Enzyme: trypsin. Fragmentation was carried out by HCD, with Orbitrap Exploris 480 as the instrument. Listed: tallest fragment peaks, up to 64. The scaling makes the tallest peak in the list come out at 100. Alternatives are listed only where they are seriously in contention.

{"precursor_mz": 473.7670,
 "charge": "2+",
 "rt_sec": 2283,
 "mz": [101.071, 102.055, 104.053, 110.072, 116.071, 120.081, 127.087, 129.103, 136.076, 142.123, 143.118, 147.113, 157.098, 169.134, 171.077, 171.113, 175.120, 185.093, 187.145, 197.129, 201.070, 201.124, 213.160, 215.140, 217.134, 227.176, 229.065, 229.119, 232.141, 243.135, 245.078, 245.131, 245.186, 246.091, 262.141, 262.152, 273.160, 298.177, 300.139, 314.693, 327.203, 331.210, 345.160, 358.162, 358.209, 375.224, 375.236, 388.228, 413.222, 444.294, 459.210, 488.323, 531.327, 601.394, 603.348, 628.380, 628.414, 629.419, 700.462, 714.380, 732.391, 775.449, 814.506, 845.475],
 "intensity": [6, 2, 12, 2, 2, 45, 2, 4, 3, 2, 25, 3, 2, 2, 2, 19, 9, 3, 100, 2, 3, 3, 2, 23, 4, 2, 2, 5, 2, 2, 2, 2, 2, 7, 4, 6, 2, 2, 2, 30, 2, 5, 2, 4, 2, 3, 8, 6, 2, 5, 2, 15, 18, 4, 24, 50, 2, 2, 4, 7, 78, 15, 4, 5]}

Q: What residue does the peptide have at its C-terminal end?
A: Arginine (R)

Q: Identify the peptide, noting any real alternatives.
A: TLEDILSR
Confidence: 0.99

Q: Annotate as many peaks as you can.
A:
187.145: a2
732.391: y6
603.348: y5
215.140: b2
488.323: y4
175.120: y1
375.236: y3
714.380: y6-H2O
262.152: y2
845.475: y7
229.119: int(DI)
358.162: int(LED)
201.124: int(LS)
243.135: int(LE)
102.055: imm E
358.209: y3-NH3
245.078: int(ED)
227.176: int(IL)
197.129: b2-H2O
459.210: b4

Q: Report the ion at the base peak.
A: The ion a2 accounts for m/z 187.145: the first 2 residues (TL), charge 1+, minus CO.

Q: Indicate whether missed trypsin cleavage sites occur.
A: No, none.